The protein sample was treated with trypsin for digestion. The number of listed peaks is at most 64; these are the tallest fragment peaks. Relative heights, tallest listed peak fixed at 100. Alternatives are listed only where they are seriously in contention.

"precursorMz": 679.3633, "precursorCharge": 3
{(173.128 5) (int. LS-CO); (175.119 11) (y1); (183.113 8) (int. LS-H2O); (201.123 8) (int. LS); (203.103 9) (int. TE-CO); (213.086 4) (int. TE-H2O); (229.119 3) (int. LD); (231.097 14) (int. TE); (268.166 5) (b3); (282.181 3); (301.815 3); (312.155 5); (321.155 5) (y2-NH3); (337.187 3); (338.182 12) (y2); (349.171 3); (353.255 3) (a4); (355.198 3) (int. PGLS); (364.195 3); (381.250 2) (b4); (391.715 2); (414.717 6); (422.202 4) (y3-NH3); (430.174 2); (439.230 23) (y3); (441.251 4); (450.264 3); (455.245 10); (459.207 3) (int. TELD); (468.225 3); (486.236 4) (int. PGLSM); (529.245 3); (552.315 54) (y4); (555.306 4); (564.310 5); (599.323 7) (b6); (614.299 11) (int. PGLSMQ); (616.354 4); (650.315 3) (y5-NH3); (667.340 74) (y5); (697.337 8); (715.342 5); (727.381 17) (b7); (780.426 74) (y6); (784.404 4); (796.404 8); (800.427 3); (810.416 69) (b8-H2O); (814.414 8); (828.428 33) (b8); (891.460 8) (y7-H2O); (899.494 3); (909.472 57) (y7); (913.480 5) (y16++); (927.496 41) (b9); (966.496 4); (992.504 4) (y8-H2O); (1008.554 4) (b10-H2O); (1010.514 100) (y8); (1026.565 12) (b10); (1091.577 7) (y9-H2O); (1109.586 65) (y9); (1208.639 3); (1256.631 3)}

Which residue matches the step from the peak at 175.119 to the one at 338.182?
The observed gap, 163.063, agrees with the residue mass of tyrosine (Y), 163.063.

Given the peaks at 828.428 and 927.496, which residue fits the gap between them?
The gap is 99.068, which matches valine (V), residue mass 99.068.

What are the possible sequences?
LPGLSMQTVVTELDLTYR, probability 0.99